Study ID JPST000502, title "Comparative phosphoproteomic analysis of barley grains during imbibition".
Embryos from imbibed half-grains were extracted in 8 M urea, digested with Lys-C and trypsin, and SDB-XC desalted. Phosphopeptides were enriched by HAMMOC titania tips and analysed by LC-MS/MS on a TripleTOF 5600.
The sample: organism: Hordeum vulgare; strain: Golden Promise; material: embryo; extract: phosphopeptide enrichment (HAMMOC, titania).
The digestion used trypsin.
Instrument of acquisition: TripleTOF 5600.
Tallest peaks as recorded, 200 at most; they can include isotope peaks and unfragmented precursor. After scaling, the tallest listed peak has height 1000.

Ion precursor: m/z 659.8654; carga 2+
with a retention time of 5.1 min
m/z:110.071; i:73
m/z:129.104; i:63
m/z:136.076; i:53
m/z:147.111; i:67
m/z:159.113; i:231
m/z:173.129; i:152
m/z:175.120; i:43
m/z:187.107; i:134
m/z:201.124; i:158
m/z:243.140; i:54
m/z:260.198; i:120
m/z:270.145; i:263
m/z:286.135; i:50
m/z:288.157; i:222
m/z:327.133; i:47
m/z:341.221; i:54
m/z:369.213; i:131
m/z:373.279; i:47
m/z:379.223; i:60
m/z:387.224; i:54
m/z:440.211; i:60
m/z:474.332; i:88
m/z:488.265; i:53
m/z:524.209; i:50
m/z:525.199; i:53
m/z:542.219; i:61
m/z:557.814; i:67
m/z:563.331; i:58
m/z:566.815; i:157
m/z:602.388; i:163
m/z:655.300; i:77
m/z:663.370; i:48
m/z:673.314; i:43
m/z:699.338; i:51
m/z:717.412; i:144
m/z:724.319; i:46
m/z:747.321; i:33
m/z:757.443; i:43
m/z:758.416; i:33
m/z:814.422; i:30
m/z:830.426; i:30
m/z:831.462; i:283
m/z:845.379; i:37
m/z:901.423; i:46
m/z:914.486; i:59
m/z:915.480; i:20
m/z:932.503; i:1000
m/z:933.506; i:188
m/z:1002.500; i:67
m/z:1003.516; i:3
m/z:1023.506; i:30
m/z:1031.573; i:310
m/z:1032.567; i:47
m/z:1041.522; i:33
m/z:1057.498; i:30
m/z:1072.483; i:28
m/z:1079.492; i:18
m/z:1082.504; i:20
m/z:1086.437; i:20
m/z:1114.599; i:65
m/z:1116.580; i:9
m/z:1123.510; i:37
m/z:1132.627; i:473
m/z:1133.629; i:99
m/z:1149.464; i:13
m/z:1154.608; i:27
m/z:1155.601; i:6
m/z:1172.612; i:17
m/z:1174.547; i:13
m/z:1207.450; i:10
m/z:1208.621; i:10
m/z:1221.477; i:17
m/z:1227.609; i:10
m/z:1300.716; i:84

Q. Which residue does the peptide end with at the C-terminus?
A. Lysine, written K.

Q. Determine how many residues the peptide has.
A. 13 residues.

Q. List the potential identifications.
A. SVTVTNDGATILK
Probability: 99%

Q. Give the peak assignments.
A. y1-18 = 129.104 | y1 = 147.111 | a2 = 159.113 | internal VT-28 = 173.129 | b2 = 187.107 | internal VT = 201.124 | y2 = 260.198 | b3-18 = 270.145 | b3 = 288.157 | b4-18 = 369.213 | y3 = 373.279 | b4 = 387.224 | y4 = 474.332 | b5 = 488.265 | y11-18^2+ = 557.814 | y11^2+ = 566.815 | y6 = 602.388 | b7-18 = 699.338 | y7 = 717.412 | y8-17 = 814.422 | y8 = 831.462 | y9-18 = 914.486 | y9 = 932.503 | y9 M+1 = 933.506 | y10 = 1031.573 | y10 M+1 = 1032.567 | b11-18 = 1041.522 | y11-18 = 1114.599 | y11 = 1132.627 | y11 M+1 = 1133.629 | b12-18 = 1154.608 | b12 = 1172.612